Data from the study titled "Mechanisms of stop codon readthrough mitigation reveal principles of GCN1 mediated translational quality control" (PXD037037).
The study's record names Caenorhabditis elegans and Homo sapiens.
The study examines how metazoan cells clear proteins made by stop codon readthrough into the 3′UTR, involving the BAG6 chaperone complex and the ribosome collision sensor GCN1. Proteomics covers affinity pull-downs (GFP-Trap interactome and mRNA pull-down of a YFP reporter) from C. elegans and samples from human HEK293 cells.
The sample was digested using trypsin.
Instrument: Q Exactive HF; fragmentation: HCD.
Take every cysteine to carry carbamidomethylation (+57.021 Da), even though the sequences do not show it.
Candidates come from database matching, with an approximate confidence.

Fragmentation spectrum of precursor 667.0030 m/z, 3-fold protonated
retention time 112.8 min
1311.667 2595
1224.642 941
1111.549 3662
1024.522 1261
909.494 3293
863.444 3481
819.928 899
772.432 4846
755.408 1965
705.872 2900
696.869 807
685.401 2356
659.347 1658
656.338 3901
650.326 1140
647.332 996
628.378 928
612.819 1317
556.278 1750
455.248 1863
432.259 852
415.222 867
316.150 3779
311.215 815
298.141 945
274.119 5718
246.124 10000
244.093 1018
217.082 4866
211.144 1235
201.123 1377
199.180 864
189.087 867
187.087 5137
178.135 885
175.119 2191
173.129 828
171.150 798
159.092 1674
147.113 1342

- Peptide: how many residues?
  19 residues.

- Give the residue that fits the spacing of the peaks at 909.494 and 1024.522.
  Gap: 115.028 | Match: aspartate (D) | Residue mass: 115.027

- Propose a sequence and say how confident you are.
  SWSEVVSLSDHSGPVTGVR 99%

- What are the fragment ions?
  159.092 is imm(W), 173.129 is int SL-CO, 175.119 is y1, 189.087 is int SE-CO, 201.123 is int SL, 217.082 is int SE, 246.124 is a2, 274.119 is b2, 298.141 is int SEV-H2O, 316.150 is int SEV, 415.222 is int SEVV, 432.259 is y4, 455.248 is y9^2, 556.278 is y11^2, 612.819 is y12^2, 628.378 is y6, 647.332 is y13-H2O^2, 656.338 is y13^2, 685.401 is y7, 696.869 is y14-H2O^2, 705.872 is y14^2, 755.408 is y15^2, 772.432 is y8, 819.928 is y16^2, 863.444 is y17^2, 909.494 is y9, 1024.522 is y10, 1111.549 is y11, 1224.642 is y12, 1311.667 is y13

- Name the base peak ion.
  m/z: 246.124 | Ion: a2 | Description: the first 2 residues (SW), charge 1+, minus CO

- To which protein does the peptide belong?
  Pre-mRNA-processing factor 19 (prp-19, Q10051, Caenorhabditis elegans), residues 452 to 470.

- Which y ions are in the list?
  y1, y4, y6, y7, y8, y9, y10, y11, y12, y13, y14, y15, y16 and y17.